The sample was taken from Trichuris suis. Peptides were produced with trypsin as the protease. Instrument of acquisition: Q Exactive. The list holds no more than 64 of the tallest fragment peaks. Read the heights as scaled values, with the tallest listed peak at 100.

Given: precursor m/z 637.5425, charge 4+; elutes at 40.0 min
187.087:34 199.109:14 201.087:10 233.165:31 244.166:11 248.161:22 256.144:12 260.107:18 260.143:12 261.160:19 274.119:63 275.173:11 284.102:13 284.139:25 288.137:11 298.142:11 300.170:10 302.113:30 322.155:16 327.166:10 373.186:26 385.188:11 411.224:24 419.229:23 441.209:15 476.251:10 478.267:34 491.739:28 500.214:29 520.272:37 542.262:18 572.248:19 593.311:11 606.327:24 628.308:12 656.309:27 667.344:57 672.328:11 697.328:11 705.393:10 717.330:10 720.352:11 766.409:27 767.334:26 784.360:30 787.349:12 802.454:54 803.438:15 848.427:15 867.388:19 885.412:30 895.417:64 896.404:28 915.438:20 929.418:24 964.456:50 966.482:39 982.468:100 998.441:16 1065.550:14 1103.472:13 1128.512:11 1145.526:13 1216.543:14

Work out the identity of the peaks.
248.161 [y2+], 411.224 [y3+], 542.262 [y4+], 656.309 [y5+], 784.360 [y6+], 885.412 [y7+], 982.468 [y8+], 491.739 [y8++], 1145.526 [y9+], 867.388 [y13++], 302.113 [b2+], 929.418 [b7+], 1103.472 [b8+], 1216.543 [b9+], 767.334 [y6-NH3+], 964.456 [y8-H2O+], 1128.512 [y9-NH3+], 284.102 [b2-H2O+], 274.119 [a2+], 327.166 [int PTQ], 385.188 [int PWT], 441.209 [int PTQN], 500.214 [int PWTD], 572.248 [int PTQNM], 787.349 [int PWTDC[Propionamide]L]

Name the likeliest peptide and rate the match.
DWKPWTDC[Propionamide]LWYPTQNMYTK (0.90)

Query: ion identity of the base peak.
At m/z 982.468: y8+, corresponding to the last 8 residues (PTQNMYTK), charge 1+.

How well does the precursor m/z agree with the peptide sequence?
We calculate m/z 637.5422, so the error is +0.4 ppm.

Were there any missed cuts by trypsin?
It has none.